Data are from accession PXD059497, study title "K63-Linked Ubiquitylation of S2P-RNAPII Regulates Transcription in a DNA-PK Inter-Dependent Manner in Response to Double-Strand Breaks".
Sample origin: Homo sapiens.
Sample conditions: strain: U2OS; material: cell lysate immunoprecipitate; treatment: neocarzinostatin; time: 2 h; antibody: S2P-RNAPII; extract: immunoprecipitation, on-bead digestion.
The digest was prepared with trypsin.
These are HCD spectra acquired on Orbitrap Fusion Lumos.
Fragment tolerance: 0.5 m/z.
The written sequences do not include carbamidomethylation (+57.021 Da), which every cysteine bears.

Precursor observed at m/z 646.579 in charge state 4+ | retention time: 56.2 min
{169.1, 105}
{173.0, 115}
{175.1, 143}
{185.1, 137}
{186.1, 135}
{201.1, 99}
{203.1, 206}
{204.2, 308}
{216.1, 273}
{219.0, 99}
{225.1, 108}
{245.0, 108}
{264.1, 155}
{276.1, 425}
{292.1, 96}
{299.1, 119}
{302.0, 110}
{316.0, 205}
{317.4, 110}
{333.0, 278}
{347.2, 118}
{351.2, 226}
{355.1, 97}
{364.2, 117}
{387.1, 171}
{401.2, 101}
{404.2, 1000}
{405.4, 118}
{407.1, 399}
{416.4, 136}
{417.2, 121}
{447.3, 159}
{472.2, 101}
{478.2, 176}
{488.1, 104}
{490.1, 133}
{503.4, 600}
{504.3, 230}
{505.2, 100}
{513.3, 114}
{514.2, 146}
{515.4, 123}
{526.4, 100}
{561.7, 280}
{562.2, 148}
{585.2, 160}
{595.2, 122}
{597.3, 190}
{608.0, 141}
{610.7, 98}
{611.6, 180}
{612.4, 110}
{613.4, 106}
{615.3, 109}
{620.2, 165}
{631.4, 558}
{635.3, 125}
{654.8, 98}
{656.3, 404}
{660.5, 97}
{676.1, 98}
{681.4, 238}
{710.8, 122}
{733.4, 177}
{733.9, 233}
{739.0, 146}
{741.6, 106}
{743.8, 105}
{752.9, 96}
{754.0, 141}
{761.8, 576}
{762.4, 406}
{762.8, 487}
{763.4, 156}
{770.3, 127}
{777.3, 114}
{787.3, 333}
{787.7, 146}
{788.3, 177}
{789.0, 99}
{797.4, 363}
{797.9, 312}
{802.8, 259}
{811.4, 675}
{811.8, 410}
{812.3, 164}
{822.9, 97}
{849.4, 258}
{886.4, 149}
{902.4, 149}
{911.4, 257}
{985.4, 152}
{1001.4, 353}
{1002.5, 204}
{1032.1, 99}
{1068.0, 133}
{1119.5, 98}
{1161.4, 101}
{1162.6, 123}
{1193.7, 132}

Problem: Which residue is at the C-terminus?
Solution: Arginine, i.e. R.

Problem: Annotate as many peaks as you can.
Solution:
175.1,y1 +R
404.2,y4 +ASA
503.4,y5 +V
631.4,y6 +Q
762.4,y7 +M
849.4,y8 +S
216.1,b2 +SQ
611.6,b11++
676.1,b12++ +E
761.8,b14++ +DG
811.4,b15++ +V
1193.7,a11
733.4,b13++ or y20+++
504.3,y5 M+1

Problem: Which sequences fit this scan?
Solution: SQGLDSRLQHVEDGVLSMQVASAR - very high

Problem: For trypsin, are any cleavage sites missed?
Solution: The missed-cleavage count is 1, with no cut after R7.

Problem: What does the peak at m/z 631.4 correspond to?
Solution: Identity of m/z 631.4: y6 - the last 6 residues (QVASAR), charge 1+.

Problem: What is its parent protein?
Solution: Cytoskeleton-associated protein 4 (CKAP4, Q07065), residues 406 to 429.

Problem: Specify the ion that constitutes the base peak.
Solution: That's y4 at m/z 404.2, in other words the last 4 residues (ASAR), charge 1+.